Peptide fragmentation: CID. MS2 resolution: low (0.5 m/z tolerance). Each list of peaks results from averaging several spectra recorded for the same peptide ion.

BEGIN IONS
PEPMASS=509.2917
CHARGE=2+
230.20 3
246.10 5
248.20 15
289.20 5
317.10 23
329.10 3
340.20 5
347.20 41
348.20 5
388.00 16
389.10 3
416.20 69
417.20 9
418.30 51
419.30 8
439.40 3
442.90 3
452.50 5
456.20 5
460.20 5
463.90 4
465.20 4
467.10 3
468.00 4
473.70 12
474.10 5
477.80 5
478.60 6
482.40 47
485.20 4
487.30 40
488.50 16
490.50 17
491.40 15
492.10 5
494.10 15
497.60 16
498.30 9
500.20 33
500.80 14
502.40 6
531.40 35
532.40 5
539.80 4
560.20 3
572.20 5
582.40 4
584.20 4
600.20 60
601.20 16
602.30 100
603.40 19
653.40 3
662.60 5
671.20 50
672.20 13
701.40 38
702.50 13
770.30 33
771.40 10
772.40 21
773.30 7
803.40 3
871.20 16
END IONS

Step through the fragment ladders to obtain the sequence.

Neutral mass 1016.569 Da (precursor m/z 509.2917, 2+).

y ions: C-terminus first, starting mass water plus a proton (19.018):
y2 248.20: +229.18 = a gap that may be D + N, or K/Q + T (this step gives no order)
y3 347.20: +99.00 = V
y4 418.30: +71.10 = A
y5 531.40: +113.10 = L/I
y6 602.30: +70.90 = A
y7 701.40: +99.10 = V
y8 772.40: +71.00 = A
Remainder from the last y ion to MH+: 245.18 = a gap that may be M + N (this step gives no order)

b series, N-terminal end first, starting from the mass of a proton (1.007):
b? 246.10: +245.09 = a gap that may be M + N (this step gives no order)
b? 317.10: +71.00 = A
b? 416.20: +99.10 = V
b? 487.30: +71.10 = A
b? 600.20: +112.90 = L/I
b? 671.20: +71.00 = A
b? 770.30: +99.10 = V
b? 871.20: +100.90 = T
Remaining mass between the last b ion and MH+ - H2O: 128.37 = K/Q

What the steps support is <245.09>AVALAVT(K/Q); they leave the rest open. L stands for leucine or isoleucine, which have the same mass.

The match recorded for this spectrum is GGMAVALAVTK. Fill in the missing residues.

- GGM: calculated 245.083, observed 245.09
Total: 1016.569 Da calculated, 1016.569 Da from the precursor.

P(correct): 0.99
Peaks accounted for:
* 230.20 = y2-H2O
* 246.10 = b3
* 248.20 = y2
* 289.20 = a4
* 317.10 = b4
* 329.10 = y3-H2O
* 347.20 = y3
* 416.20 = b5
* 417.20 = b5 isotope
* 418.30 = y4
* 419.30 = y4 isotope
* 487.30 = b6
* 500.20 = prec-H2O++
* 531.40 = y5
* 532.40 = y5 isotope
* 582.40 = b7-H2O
* 600.20 = b7
* 601.20 = b7 isotope
* 602.30 = y6
* 603.40 = y6 isotope
* 653.40 = b8-H2O
* 671.20 = b8
* 672.20 = b8 isotope
* 701.40 = y7
* 702.50 = y7 isotope
* 770.30 = b9
* 771.40 = b9 isotope
* 772.40 = y8
* 773.30 = y8 isotope
* 871.20 = b10